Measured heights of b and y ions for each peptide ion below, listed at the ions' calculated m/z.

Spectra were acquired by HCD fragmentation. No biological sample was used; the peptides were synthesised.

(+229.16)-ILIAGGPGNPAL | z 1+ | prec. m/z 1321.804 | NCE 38
203.139: 0.01 y2 | 300.192: 0.13 y3
343.254: 0.63 b1 | 414.235: 0.01 y4
456.338: 1.00 b2 | 569.422: 0.59 b3
625.330: 0.02 y7 | 640.460: 0.30 b4
697.481: 0.24 b5 | 754.502: 0.25 b6
908.577: 0.05 b8 | 1022.620: 0.13 b9
1119.672: 0.01 b10

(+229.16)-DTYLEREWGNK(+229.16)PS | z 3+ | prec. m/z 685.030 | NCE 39
203.103: 0.75 y2 | 345.197: 1.00 b1
446.245: 0.48 b2 | 504.272: 0.20 b6(2+)
560.361: 0.12 y3 | 568.793: 0.05 b7(2+)
601.828: 0.17 y8(2+) | 609.308: 0.92 b3
674.403: 0.10 y4 | 722.392: 0.49 b4
731.425: 0.37 y5 | 747.365: 0.15 b10(2+)
851.435: 0.32 b5 | 854.946: 0.13 y12(2+)
917.504: 0.17 y6 | 1046.547: 0.07 y7
1493.722: 0.05 b10

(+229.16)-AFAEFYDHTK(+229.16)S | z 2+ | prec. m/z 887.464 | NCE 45
301.207: 1.00 b1 | 448.276: 0.60 b2
463.308: 0.25 y2 | 519.313: 0.39 b3
564.355: 0.21 y3 | 648.355: 0.58 b4
701.414: 0.12 y4 | 795.424: 0.21 b5
816.441: 0.03 y5 | 958.487: 0.05 b6
1073.514: 0.18 b7

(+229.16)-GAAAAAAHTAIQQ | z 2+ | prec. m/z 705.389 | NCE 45
147.076: 0.06 y1 | 275.135: 0.03 y2
287.192: 0.10 b1 | 358.229: 0.18 b2
425.740: 0.30 b8(2+) | 429.266: 0.28 b3
476.264: 0.20 b9(2+) | 500.303: 0.50 b4
511.783: 0.03 b10(2+) | 571.340: 0.79 b5
642.377: 1.00 b6 | 713.414: 0.94 b7
850.473: 0.02 b8

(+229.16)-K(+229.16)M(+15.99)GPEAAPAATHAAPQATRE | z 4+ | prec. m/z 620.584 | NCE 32
294.218: 0.02 b1(2+) | 351.182: 0.09 y6(2+)
367.735: 0.01 b2(2+) | 396.246: 0.02 b3(2+)
405.209: 0.01 y3 | 476.246: 0.04 y4
490.749: 0.21 y9(2+) | 509.294: 0.04 b5(2+)
541.273: 0.05 y10(2+) | 544.812: 0.07 b6(2+)
546.301: 0.34 b12(3+) | 569.980: 0.52 b13(3+)
576.791: 0.02 y11(2+) | 580.331: 0.40 b7(2+)
587.428: 0.01 b1 | 593.659: 0.45 b14(3+)
628.857: 0.02 b8(2+) | 660.836: 0.03 y13(2+)
664.376: 0.20 b9(2+) | 668.696: 0.01 b16(3+)
692.375: 0.02 b17(3+) | 699.894: 0.35 b10(2+)
701.358: 1.00 y6 | 750.418: 0.59 b11(2+)
772.395: 0.49 y7 | 818.948: 0.01 b12(2+)
843.432: 0.43 y8 | 854.466: 0.01 b13(2+)
889.985: 0.02 b14(2+) | 980.491: 0.07 y9
1081.538: 0.01 y10 | 1159.655: 0.02 b7

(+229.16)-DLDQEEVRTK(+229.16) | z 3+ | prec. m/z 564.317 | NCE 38
317.216: 0.03 y3(2+) | 345.197: 0.17 b1
366.750: 1.00 y4(2+) | 376.276: 0.16 y1
431.271: 0.20 y5(2+) | 458.281: 0.08 b2
477.323: 0.22 y2 | 495.793: 0.02 y6(2+)
559.822: 0.48 y7(2+) | 573.308: 0.39 b3
607.814: 0.04 b8(2+) | 617.335: 0.03 y8(2+)
673.878: 0.12 y9(2+) | 701.367: 0.07 b4
830.409: 0.09 b5 | 959.452: 0.10 b6

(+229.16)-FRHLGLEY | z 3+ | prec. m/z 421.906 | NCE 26
182.081: 0.29 y1 | 335.703: 0.03 b3(2+)
392.245: 0.04 b4(2+) | 420.756: 0.37 b5(2+)
477.298: 0.51 b6(2+) | 541.819: 1.00 b7(2+)
840.504: 0.01 b5

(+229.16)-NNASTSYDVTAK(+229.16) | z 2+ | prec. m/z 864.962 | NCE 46
344.213: 1.00 b1 | 376.276: 0.68 y1
447.313: 0.44 y2 | 458.256: 0.98 b2
529.293: 0.60 b3 | 548.361: 0.34 y3
616.325: 0.47 b4 | 647.429: 0.27 y4
717.373: 0.23 b5 | 762.456: 0.07 y5
804.405: 0.18 b6 | 1082.495: 0.49 b8

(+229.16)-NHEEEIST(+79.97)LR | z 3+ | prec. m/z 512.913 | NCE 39
175.119: 0.61 y1 | 241.140: 0.50 b2(2+)
288.203: 0.27 y2 | 305.661: 0.67 b3(2+)
344.213: 0.59 b1 | 370.182: 0.65 b4(2+)
434.704: 0.61 b5(2+) | 481.272: 1.00 b2
610.315: 0.16 b3 | 739.357: 0.11 b4

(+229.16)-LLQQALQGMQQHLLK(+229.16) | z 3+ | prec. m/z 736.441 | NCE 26
343.254: 0.15 b1 | 370.255: 0.41 y4(2+)
376.276: 0.48 y1 | 434.284: 0.11 y5(2+)
456.338: 0.11 b2 | 489.360: 1.00 y2
498.314: 0.11 y6(2+) | 563.834: 0.09 y7(2+)
584.397: 0.10 b3 | 592.345: 0.30 y8(2+)
602.444: 0.67 y3 | 656.374: 0.08 y9(2+)
712.456: 0.12 b4 | 712.916: 0.09 y10(2+)
739.503: 0.58 y4 | 748.434: 0.09 y11(2+)
783.493: 0.26 b5 | 803.440: 0.91 b12(2+)
812.464: 0.07 y12(2+) | 859.982: 0.97 b13(2+)
867.561: 0.20 y5 | 876.493: 0.09 y13(2+)
896.577: 0.25 b6 | 916.524: 0.47 b14(2+)
933.035: 0.18 y14(2+) | 995.620: 0.11 y6
1024.635: 0.25 b7 | 1081.657: 0.13 b8
1183.682: 0.10 y8 | 1212.697: 0.15 b9
1340.756: 0.11 b10 | 1468.814: 0.16 b11

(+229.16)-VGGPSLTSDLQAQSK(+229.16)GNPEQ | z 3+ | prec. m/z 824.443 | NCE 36
147.076: 0.41 y1 | 276.119: 0.10 y2
329.239: 0.30 b1 | 373.172: 1.00 y3
386.260: 0.18 b2 | 443.282: 0.33 b3
487.215: 0.04 y4 | 540.334: 0.02 b4
544.236: 0.03 y5 | 627.366: 0.59 b5
740.450: 0.73 b6 | 841.498: 0.27 b7
901.494: 0.13 y6 | 928.530: 0.11 b8
964.546: 0.12 b15(2+) | 988.526: 0.23 y7
993.057: 0.08 b16(2+) | 1043.557: 1.00 b9
1050.078: 0.47 b17(2+) | 1116.585: 0.12 y8
1156.641: 0.18 b10 | 1187.622: 0.20 y9
1284.700: 0.12 b11 | 1315.680: 0.04 y10
1355.737: 0.05 b12 | 1483.795: 0.02 b13

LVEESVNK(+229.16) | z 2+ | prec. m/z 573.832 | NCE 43
213.160: 0.36 b2 | 342.202: 0.07 b3
376.276: 0.52 y1 | 490.319: 1.00 y2
589.387: 0.27 y3 | 676.419: 0.35 y4
805.462: 0.13 y5 | 934.504: 0.14 y6